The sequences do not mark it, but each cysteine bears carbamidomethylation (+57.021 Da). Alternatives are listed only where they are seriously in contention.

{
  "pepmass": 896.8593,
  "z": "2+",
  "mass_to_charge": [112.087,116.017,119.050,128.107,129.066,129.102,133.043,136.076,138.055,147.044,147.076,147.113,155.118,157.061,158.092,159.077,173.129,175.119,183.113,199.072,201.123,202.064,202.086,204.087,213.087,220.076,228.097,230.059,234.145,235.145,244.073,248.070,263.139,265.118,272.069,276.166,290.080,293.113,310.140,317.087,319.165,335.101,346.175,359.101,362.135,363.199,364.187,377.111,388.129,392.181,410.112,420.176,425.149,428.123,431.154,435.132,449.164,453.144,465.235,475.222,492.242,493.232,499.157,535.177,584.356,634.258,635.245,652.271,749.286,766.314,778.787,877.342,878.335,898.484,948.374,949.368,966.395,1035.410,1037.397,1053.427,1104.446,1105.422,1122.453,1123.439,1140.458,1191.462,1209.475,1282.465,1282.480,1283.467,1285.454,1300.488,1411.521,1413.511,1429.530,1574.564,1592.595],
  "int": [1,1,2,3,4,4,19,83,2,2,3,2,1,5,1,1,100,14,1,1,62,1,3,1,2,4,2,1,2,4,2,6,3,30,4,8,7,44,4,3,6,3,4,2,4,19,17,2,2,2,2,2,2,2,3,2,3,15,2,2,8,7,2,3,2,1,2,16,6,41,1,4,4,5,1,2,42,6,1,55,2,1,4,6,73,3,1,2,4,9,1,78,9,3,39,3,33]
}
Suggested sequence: TVYECSSAENCESTR (99%)
Molecular formula: C69H109N21O31S2
Backbone bonds with an ion: 12 of 14
Observed mass: 1791.704 Da
Fragment annotation: 112.087 imm R-NH3, 133.043 imm C(cam), 136.076 imm Y, 158.092 y1-NH3, 159.077 int. SA, 173.129 a2, 175.119 y1, 183.113 b2-H2O, 201.123 b2, 220.076 int. CS-CO, 230.059 int. CS-H2O, 235.145 int. VY-CO, 248.070 int. CS, 263.139 int. VY, 265.118 int. YE-CO, 272.069 int. EC-H2O, 276.166 y2, 290.080 int. EC, 293.113 int. YE, 335.101 int. CSS, 346.175 b3-H2O, 359.101 int. ECS-H2O, 363.199 y3, 364.187 b3, 377.111 int. ECS, 392.181 int. VYE, 435.132 int. YEC-H2O, 453.144 int. YEC, 465.235 a4, 475.222 b4-H2O, 492.242 y4, 493.232 b4, 634.258 y5-H2O, 635.245 b5-H2O, 652.271 y5, 749.286 y6-NH3, 766.314 y6, 877.342 y7-H2O, 878.335 y7-NH3, 949.368 y8-NH3, 966.395 y8, 1035.410 y9-H2O, 1053.427 y9, 1122.453 y10-H2O, 1123.439 b10-H2O, 1140.458 y10, 1282.480 y11-H2O, 1283.467 b11-H2O, 1300.488 y11, 1411.521 y12-H2O, 1429.530 y12, 1592.595 y13

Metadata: Organisms in this study: Spodoptera frugiperda and Trichoplusia ni. The sample: strain: Sf21; material: cells; extract: tryptic peptides, high pH reversed-phase prefractionated; method: MaxQuant Andromeda peak list, HCD FTMS. For digestion, trypsin was used. Processing: isotope clusters collapsed and converted to charge 1; other peaks left as measured.